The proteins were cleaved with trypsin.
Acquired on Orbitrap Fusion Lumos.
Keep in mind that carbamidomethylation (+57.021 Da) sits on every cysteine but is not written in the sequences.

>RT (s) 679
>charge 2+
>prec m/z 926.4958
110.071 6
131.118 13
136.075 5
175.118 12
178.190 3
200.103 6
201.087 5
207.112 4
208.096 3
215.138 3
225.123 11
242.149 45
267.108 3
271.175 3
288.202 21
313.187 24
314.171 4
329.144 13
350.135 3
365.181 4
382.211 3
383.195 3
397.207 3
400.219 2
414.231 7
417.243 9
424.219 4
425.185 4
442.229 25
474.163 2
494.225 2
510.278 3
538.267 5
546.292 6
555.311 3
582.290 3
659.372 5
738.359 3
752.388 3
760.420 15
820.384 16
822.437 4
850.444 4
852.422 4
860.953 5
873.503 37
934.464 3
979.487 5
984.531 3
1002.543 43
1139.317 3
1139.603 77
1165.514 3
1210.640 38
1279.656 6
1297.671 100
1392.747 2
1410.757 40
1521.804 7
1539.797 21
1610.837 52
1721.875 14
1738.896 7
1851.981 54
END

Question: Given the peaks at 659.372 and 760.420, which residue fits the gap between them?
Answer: For a gap of 101.048, the match is threonine (T), with residue mass 101.048.

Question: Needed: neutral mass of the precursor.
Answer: 1850.977 Da, i.e. (m/z − 1.00728) × 2.

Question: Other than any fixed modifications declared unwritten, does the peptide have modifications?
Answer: No reportable modification.

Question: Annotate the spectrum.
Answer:
m/z 175.118: y1
m/z 288.202: y2
m/z 417.243: y3
m/z 546.292: y4
m/z 659.372: y5
m/z 760.420: y6
m/z 873.503: y7
m/z 1002.543: y8
m/z 1139.603: y9
m/z 1210.640: y10
m/z 1297.671: y11
m/z 1410.757: y12
m/z 1539.797: y13
m/z 1610.837: y14
m/z 1738.896: y15
m/z 242.149: b2
m/z 313.187: b3
m/z 442.229: b4
m/z 555.311: b5
m/z 850.444: b8
m/z 979.487: b9
m/z 271.175: y2-NH3
m/z 400.219: y3-NH3
m/z 984.531: y8-H2O
m/z 1279.656: y11-H2O
m/z 1392.747: y12-H2O
m/z 1721.875: y15-NH3
m/z 860.953: y15-H2O^2+
m/z 225.123: b2-NH3
m/z 424.219: b4-H2O
m/z 414.231: a4
m/z 1851.981: parent
m/z 200.103: QA internal
m/z 201.087: AE internal
m/z 215.138: LT internal
m/z 267.108: HE internal
m/z 314.171: AEI internal
m/z 329.144: QAE internal
m/z 110.071: H immonium

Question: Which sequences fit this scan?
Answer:
- IQAEISAHELTLEELR, high, 99%

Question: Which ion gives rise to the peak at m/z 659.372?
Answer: The annotation at m/z 659.372 is y5, which stands for the last 5 residues (LEELR), charge 1+.

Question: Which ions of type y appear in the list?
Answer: y1, y2, y3, y4, y5, y6, y7, y8, y9, y10, y11, y12, y13, y14 and y15.